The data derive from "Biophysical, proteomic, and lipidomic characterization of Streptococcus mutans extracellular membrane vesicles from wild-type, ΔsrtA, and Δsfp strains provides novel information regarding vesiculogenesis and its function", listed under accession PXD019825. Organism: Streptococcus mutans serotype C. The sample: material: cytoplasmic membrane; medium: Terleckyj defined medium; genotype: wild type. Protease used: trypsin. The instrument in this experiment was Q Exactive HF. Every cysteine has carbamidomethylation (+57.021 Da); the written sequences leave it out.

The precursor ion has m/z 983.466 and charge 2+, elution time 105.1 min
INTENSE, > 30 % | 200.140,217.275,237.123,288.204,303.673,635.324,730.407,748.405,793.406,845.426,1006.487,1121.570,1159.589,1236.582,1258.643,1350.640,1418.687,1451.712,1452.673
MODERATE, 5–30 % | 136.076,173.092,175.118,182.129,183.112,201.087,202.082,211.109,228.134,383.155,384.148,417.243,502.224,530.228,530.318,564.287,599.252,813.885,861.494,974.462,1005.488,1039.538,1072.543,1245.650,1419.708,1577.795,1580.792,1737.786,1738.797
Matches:
1) AESNITNDMEIIAGNAFR | 0.99
PTMs: none | Intensity explained: 24% | Bonds covered: 9 of 17 | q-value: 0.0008 | Protein: UDP-N-acetylmuramate--L-alanine ligase (murC, Q8DSP4) | Protein positions: 64-81 | Species: Streptococcus mutans | Precursor neutral mass: 1964.917 Da | Cleavage: one end was not made by the enzyme | Order not shown by the fragments: A1-E2, S3-T6, M9-E10, G14-F17
Explained peaks: 175.118 y1; 564.287 y5; 635.324 y6; 748.405 y7; 861.494 y8; 1121.570 y10; 1236.582 y11; 1350.640 y12; 201.087 b2; 384.148 b4-H2O; 173.092 a2; 974.462 precursor-H2O 2+